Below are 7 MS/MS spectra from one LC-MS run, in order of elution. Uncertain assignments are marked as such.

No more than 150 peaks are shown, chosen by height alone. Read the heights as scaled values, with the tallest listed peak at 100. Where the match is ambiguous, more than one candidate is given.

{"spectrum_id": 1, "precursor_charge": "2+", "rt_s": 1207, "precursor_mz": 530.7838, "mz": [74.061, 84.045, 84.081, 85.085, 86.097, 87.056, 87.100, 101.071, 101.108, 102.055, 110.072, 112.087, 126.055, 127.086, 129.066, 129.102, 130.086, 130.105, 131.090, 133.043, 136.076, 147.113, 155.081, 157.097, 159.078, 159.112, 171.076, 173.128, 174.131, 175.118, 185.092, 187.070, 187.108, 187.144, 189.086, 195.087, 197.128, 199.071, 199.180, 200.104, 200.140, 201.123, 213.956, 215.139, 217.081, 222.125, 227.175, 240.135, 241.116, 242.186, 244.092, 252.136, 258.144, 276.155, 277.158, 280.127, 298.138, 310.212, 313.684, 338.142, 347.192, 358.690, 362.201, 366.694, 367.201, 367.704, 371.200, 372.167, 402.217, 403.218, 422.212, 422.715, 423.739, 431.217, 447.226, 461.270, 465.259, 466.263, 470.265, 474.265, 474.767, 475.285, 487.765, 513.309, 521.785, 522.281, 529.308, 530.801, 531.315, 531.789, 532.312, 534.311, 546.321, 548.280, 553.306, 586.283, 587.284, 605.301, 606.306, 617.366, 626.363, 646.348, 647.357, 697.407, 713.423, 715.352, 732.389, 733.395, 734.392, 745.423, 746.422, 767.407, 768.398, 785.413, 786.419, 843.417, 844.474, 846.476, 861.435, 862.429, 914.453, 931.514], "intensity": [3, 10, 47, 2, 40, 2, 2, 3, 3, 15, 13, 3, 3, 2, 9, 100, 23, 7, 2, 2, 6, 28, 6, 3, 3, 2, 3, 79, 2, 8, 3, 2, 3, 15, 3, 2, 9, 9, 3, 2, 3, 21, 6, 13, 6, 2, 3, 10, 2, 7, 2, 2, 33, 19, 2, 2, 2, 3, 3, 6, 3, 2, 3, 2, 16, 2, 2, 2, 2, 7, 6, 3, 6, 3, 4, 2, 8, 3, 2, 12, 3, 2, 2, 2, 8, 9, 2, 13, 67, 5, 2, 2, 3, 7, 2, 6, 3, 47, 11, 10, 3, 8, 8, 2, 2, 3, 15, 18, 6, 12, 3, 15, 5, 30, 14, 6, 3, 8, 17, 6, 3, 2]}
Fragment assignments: 147.113 y1 +K, 276.155 y2 +E, 347.192 y3 +A, 475.285 y4 +K, 931.514 y8, 586.283 b5, 785.413 b7 +KA, 914.453 b8 +E, 129.102 y1-H2O, 130.086 y1-NH3, 258.144 y2-H2O, 767.407 b7-H2O, 768.398 b7-NH3, 102.055 a1, 521.785 precursor-H2O++, 74.061 Imm-T, 84.045 Imm-E-H2O, 84.081 Imm-K-NH3, 101.108 Imm-K, 85.085 Imm-K-NH3 13C, 130.105 y1-H2O 13C, 131.090 y1-NH3 13C, 277.158 y2 13C, 587.284 b5 13C, 786.419 b7 13C
Candidate sequences:
1. ETK[+43.0058]SPKAEK: 0.55
2. ETKSPK[+43.0058]AEK: 0.15
The site of the modification is ambiguous.

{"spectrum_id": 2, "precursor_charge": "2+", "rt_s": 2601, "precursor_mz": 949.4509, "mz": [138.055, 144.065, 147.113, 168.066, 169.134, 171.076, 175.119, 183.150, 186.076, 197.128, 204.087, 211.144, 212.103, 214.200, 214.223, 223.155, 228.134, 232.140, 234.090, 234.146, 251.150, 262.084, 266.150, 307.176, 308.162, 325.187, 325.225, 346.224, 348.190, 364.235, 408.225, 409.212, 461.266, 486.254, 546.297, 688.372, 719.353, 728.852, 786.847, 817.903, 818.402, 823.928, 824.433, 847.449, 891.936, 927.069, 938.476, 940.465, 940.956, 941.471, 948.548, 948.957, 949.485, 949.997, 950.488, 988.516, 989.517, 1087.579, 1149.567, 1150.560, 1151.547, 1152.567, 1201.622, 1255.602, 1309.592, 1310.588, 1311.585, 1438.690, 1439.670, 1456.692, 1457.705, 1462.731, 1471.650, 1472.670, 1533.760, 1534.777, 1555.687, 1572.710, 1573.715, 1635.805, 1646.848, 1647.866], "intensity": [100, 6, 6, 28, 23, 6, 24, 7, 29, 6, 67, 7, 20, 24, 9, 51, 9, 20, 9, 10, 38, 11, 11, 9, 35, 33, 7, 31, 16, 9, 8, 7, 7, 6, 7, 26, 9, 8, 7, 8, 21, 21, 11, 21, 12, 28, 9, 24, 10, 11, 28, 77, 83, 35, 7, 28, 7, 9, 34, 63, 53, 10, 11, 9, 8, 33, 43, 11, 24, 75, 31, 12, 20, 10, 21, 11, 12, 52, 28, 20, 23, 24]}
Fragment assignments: 147.113 y1 +K, 234.146 y2 +S, 348.190 y3 +N, 461.266 y4 +L, 719.353 y6 +EE, 847.449 y7 +K, 1255.602 y10 +C[+57.0215]FT, 1471.650 y12 +SE, 1572.710 y13 +T, 891.936 y15++ +PI, 212.103 b2 +NP, 325.187 b3 +I, 1555.687 y13-NH3, 307.176 b3-H2O, 308.162 b3-NH3, 408.225 b4-H2O, 409.212 b4-NH3, 948.957 precursor++, 1573.715 y13 13C
Candidate sequences:
1. NPITSEC[+57.0215]FTKEELNSK picked at isotope +1: 0.99
Calculated mass: 1895.8935 Da; Matched intensity: 21%; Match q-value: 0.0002; Taxon: Dreissena polymorpha

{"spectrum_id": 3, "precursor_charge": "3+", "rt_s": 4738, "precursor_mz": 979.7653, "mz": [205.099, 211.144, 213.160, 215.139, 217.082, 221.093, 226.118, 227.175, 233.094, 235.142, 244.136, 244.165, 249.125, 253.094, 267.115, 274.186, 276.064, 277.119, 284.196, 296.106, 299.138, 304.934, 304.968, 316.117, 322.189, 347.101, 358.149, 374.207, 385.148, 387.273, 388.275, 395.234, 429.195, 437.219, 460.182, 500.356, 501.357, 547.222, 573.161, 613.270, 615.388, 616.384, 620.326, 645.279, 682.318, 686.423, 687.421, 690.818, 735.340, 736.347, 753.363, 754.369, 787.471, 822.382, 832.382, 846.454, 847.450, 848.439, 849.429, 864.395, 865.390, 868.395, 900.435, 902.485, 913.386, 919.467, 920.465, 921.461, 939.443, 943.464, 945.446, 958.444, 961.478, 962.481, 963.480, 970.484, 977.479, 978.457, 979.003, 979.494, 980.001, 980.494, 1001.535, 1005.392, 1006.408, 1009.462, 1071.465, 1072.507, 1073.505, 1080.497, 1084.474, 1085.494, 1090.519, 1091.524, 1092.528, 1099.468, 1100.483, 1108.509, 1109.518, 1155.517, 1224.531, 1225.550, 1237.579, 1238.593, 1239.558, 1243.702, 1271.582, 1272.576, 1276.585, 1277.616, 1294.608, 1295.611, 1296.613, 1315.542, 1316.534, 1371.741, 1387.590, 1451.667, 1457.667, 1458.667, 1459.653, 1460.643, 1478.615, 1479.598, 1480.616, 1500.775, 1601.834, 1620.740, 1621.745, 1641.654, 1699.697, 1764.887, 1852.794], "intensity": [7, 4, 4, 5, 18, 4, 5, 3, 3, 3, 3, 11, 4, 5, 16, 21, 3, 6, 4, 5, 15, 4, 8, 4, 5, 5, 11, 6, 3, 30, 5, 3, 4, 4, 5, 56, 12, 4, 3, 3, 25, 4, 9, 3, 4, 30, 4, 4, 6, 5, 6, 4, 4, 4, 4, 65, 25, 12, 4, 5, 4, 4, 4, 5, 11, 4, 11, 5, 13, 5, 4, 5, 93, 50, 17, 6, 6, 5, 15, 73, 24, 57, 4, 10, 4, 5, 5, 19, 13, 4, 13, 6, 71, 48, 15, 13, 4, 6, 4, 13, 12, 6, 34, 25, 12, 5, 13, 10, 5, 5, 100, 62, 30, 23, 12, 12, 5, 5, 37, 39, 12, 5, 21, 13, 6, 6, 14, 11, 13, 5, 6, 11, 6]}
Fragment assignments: 274.186 y2 +VR, 387.273 y3 +L, 500.356 y4 +I, 615.388 y5 +D, 686.423 y6 +A, 846.454 y7 +C[+57.0215], 961.478 y8 +D, 1090.519 y9 +E, 1237.579 y10 +F, 1294.608 y11 +G, 1457.667 y12 +Y, 1620.740 y13 +Y, 217.082 b2 +TD, 460.182 b4 +WG, 547.222 b5 +S, 832.382 b8 +TAL, 1084.474 b10 +HD, 1155.517 b11 +A, 1315.542 b12 +C[+57.0215], 1478.615 b13 +Y, 1641.654 b14 +Y, 943.464 y8-H2O, 1072.507 y9-H2O, 1276.585 y11-H2O, 385.148 b3-H2O, 205.099 internal GF, 213.160 internal LV, 221.093 internal YG, 227.175 internal IL, 249.125 internal FE-CO, 253.094 internal HD, 276.064 internal DC[+57.0215], 277.119 internal FE, 322.189 internal ALH, 347.101 internal DAC[+57.0215], 388.275 y3 13C, 501.357 y4 13C, 687.421 y6 13C, 847.450 y7 13C, 962.481 y8 13C, 963.480 y8 13C2, 1073.505 y9-H2O 13C, 1091.524 y9 13C, 1092.528 y9 13C2, 1238.593 y10 13C, 1295.611 y11 13C, 1296.613 y11 13C2, 1316.534 b12 13C, 1458.667 y12 13C, 1621.745 y13 13C
Candidate sequences:
1. TDWGSTALHDAC[+57.0215]YYGFEDC[+57.0215]ADILVR picked at isotope +2: 0.99
Calculated mass: 2934.2589 Da; Matched intensity: 62%; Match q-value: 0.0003

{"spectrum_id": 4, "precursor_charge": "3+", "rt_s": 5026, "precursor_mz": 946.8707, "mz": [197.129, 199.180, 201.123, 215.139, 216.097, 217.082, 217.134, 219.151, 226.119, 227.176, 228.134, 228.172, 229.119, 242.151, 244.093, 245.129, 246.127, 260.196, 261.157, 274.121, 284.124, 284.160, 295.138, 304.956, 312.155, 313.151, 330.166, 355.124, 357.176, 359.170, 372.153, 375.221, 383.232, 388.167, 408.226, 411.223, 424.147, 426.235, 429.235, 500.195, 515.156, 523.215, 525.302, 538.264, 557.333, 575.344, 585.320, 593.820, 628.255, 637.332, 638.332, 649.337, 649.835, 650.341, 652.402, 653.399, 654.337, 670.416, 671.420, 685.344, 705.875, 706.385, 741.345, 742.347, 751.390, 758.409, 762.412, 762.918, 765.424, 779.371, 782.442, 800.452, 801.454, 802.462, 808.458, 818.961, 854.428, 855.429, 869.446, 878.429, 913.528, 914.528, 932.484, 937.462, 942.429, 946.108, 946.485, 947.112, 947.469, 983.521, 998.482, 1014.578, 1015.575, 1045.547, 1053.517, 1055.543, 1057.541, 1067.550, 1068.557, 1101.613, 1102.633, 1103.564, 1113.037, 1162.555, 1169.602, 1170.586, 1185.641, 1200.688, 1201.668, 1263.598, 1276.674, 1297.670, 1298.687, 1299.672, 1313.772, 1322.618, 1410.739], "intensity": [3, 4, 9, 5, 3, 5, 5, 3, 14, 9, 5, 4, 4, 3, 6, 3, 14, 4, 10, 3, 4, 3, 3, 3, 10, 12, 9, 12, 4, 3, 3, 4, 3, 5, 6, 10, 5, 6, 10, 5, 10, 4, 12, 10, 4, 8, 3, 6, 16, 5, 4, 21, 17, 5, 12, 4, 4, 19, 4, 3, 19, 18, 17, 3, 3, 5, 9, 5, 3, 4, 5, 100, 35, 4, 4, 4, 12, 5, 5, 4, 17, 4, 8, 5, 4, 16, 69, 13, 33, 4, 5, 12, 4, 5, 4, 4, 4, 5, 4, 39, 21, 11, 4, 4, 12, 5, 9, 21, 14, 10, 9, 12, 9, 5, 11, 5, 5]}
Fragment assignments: 375.221 y3 +VEK, 575.344 y5 +SL, 800.452 y7 +PQ, 913.528 y8 +I, 1014.578 y9 +T, 1101.613 y10 +S, 1200.688 y11 +V, 1313.772 y12 +L, 217.082 b2 +ES, 330.166 b3 +I, 429.235 b4 +V, 557.333 b5 +K, 670.416 b6 +I, 1169.602 b11, 1297.670 b12 +Q, 649.337 b12++, 1410.739 b13 +L, 705.875 b13++, 762.412 b14++ +L, 818.961 b15++ +L, 782.442 y7-H2O, 312.155 b3-H2O, 411.223 b4-H2O, 652.402 b6-H2O, 197.129 internal TI-H2O, 199.180 internal LL-CO, 201.123 internal SI, 215.139 internal TI, 216.097 internal QS, 226.119 internal PQ, 227.176 internal LL, 228.172 internal VK, 229.119 internal VE, 242.151 internal QL, 244.093 internal DQ, 295.138 internal PQS-H2O, 313.151 internal PQS, 357.176 internal DQL, 426.235 internal IPQS, 500.195 internal PTDAD, 525.302 internal PQSLV, 628.255 internal PTDADQ, 649.835 b12++ 13C, 650.341 b12++ 13C2, 671.420 b6 13C, 762.918 b14++ 13C, 801.454 y7 13C, 802.462 y7 13C2, 914.528 y8 13C, 1015.575 y9 13C
Candidate sequences:
1. ESIVKIPTDADQLLLVSTIPQSLVEK picked at isotope +2: 0.99
Calculated mass: 2835.5845 Da; Matched intensity: 53%; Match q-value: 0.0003; Taxon: Dreissena polymorpha

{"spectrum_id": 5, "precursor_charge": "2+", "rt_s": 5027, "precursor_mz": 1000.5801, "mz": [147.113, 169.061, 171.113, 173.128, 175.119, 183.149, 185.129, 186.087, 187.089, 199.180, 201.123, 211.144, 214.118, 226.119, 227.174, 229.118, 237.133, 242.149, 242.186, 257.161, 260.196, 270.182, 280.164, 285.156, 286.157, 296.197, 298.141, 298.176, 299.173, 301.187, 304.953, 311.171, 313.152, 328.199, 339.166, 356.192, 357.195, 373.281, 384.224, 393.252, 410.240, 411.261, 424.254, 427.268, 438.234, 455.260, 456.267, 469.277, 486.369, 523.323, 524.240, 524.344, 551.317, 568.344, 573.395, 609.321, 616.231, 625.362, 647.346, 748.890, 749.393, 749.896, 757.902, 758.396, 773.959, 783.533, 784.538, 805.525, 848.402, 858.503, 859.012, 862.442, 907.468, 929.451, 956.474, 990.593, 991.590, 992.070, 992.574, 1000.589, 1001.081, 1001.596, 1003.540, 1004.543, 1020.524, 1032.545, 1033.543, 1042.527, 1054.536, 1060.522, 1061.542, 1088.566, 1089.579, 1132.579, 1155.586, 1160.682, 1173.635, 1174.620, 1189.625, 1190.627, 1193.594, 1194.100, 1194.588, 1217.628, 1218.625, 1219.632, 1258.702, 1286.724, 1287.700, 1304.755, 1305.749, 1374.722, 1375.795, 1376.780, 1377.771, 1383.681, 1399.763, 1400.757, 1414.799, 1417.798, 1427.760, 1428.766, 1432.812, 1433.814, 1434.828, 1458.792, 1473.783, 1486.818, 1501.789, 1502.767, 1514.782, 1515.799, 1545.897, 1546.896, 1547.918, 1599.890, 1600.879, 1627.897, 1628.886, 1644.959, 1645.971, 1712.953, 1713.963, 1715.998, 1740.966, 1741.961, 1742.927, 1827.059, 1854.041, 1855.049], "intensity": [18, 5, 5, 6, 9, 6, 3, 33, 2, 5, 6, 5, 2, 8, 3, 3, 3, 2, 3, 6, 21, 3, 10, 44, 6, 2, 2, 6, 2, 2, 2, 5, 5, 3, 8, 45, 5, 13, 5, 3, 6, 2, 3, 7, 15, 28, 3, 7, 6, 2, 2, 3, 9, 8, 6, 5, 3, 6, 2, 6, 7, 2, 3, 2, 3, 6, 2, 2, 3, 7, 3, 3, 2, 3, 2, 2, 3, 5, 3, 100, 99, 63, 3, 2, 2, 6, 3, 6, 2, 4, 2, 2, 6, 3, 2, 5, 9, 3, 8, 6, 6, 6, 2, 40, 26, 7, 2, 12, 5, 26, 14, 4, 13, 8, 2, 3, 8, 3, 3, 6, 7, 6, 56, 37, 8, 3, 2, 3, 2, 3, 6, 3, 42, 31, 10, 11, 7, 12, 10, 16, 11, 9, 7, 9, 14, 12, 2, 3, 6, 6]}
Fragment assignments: no ion series assigned
Candidate sequences: unknown

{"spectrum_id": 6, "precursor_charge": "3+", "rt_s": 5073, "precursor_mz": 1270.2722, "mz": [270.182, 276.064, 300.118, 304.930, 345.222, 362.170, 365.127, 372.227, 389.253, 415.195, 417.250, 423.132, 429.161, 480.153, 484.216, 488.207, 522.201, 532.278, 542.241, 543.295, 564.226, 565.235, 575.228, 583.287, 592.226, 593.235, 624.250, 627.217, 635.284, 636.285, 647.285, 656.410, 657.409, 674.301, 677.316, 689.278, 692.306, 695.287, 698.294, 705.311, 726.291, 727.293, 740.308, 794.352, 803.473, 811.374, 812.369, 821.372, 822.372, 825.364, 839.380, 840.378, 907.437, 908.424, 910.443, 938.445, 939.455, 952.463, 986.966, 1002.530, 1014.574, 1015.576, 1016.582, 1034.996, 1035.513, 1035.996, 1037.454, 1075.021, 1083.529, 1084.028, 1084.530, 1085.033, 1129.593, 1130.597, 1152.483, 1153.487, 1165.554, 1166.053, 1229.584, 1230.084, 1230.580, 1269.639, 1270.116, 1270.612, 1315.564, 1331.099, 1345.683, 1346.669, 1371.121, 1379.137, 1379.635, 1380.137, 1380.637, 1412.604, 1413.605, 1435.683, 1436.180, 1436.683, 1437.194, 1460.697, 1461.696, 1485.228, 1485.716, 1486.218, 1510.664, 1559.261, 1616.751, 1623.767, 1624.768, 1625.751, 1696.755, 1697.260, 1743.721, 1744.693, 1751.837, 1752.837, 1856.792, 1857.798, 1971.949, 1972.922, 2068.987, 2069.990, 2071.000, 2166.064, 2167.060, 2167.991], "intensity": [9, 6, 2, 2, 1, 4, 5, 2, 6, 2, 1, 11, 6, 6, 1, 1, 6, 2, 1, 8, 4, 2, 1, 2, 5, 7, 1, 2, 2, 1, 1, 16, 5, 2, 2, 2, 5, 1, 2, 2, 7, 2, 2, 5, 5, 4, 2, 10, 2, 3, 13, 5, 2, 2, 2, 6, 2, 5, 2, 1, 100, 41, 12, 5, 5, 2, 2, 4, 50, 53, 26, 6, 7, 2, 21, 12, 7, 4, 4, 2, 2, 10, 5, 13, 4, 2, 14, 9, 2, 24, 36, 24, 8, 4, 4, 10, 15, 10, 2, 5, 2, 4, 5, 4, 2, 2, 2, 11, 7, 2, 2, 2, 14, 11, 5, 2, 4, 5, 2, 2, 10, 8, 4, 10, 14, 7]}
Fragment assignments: 345.222 y3 +GLR, 656.410 y6 +PLT, 803.473 y7 +F, 1014.574 y9 +PN, 1129.593 y10 +D, 1345.683 y12 +SE, 1460.697 y13 +D, 1623.767 y14 +Y, 1751.837 y15 +K, 1971.949 y17 +GY, 2068.987 y18 +P, 1034.996 y18++, 2166.064 y19 +P, 1083.529 y19++, 1229.584 y21++ +EY, 1379.137 y24++ +PSD, 1435.683 y25++ +L, 1485.228 y26++ +V, 270.182 b3 +VLG, 417.250 b4 +F, 692.306 b6 +C[+57.0215]D, 839.380 b7 +F, 938.445 b8 +V, 1075.021 y19-NH3++, 674.301 b6-H2O, 821.372 b7-H2O, 2167.991 b19-NH3, 1165.554 b20-H2O++, 1331.099 b23-H2O++, 389.253 a4, 910.443 a8, 276.064 internal C[+57.0215]D, 300.118 internal PSD, 362.170 internal DFV, 365.127 internal GFC[+57.0215], 415.195 internal YPPG, 423.132 internal FC[+57.0215]D, 429.161 internal PSDE, 480.153 internal GFC[+57.0215]D, 522.201 internal C[+57.0215]DFV, 543.295 internal PPGYK, 592.226 internal PSDEY, 689.278 internal PSDEYP, 657.409 y6 13C, 822.372 b7-H2O 13C, 840.378 b7 13C, 939.455 b8 13C, 1015.576 y9 13C, 1016.582 y9 13C2, 1084.028 y19++ 13C, 1084.530 y19++ 13C2, 1085.033 y19++ 13C3, 1130.597 y10 13C, 1166.053 b20-H2O++ 13C, 1230.084 y21++ 13C, 1230.580 y21++ 13C2, 1379.635 y24++ 13C, 1380.137 y24++ 13C2, 1380.637 y24++ 13C3, 1436.180 y25++ 13C, 1436.683 y25++ 13C2, 1437.194 y25++ 13C3, 1461.696 y13 13C, 1624.768 y14 13C, 1752.837 y15 13C, 2069.990 y18 13C, 2071.000 y18 13C2, 2167.060 y19 13C
Candidate sequences:
1. VLGFC[+57.0215]DFVLPSDEYPPGYKYDSEDPNFPLTGLR picked at isotope +1: 0.99
Calculated mass: 3806.7814 Da; Matched intensity: 76%; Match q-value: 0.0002

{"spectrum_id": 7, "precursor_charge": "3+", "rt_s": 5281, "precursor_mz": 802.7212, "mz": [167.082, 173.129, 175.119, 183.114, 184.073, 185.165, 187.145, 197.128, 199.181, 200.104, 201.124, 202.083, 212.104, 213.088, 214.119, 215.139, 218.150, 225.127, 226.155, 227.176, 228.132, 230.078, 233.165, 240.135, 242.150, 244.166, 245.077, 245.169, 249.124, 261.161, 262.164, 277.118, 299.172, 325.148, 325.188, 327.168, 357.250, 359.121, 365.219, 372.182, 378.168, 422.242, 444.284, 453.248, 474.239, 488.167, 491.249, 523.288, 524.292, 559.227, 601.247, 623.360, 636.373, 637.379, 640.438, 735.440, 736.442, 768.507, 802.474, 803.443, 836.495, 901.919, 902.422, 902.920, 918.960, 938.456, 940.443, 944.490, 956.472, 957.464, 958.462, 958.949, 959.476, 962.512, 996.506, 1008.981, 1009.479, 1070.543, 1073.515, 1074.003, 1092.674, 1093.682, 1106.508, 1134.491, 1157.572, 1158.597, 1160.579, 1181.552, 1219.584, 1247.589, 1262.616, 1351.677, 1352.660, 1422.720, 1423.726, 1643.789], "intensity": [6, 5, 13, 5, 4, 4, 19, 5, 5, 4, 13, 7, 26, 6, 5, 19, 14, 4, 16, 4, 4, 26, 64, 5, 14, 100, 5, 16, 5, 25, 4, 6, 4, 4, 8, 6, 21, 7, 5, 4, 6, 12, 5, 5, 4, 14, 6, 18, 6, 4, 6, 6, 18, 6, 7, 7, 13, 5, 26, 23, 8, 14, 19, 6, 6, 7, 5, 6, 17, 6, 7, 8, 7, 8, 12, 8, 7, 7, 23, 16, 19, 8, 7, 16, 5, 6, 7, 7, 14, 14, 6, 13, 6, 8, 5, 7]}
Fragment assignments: no ion series assigned
Candidate sequences: no confident match

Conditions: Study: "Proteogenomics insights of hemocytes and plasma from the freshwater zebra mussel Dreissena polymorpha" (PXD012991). The sample derives from Dreissena polymorpha. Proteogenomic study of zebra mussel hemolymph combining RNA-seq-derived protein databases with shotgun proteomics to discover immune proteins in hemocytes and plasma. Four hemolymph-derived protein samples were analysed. Protease for the digest: trypsin. What were the spectra measured on? Q Exactive.